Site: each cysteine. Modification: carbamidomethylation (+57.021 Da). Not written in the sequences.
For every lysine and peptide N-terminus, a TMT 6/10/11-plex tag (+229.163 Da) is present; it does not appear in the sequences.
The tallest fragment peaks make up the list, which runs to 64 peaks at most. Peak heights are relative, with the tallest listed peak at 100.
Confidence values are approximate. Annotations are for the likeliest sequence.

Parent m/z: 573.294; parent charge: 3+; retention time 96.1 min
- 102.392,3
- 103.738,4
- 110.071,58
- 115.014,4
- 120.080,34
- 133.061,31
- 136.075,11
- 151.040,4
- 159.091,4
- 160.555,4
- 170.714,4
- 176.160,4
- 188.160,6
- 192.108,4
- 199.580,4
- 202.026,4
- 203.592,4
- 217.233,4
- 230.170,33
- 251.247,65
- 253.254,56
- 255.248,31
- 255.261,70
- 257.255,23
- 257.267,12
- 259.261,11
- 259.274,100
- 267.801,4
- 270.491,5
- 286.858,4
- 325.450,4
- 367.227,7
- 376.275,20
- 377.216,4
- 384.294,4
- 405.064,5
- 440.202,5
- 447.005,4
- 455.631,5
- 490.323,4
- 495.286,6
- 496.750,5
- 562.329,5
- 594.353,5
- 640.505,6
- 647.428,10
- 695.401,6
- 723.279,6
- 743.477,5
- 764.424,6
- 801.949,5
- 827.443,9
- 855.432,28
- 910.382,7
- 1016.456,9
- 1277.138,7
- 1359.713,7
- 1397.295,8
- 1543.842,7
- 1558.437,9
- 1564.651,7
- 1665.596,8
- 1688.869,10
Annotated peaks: [(110.071, "H immonium"), (120.080, "F immonium"), (230.170, "intact tag"), (133.061, "y1"), (855.432, "b5"), (136.075, "Y immonium"), (827.443, "a5"), (367.227, "b1"), (495.286, "b2"), (695.401, "b4"), (594.353, "b3"), (496.750, "b6++")]
Putative peptide: HQVTCHLGYFLN
Chance of being right: 0.75

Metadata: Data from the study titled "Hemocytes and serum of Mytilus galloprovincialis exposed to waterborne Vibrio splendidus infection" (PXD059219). The origin of the sample is Mytilus galloprovincialis. Hemolymph pools centrifuged into hemocytes and serum; urea/thiourea/CHAPS lysis, acetone precipitation, TCEP/IAA, trypsin digestion; TMT-10plex labelling (5 control, 5 infected), high-pH reversed-phase fractionation into 8 fractions; nanoLC-MS/MS on LTQ-Orbitrap Elite. The digest was prepared with trypsin. Data were collected on LTQ Orbitrap Elite.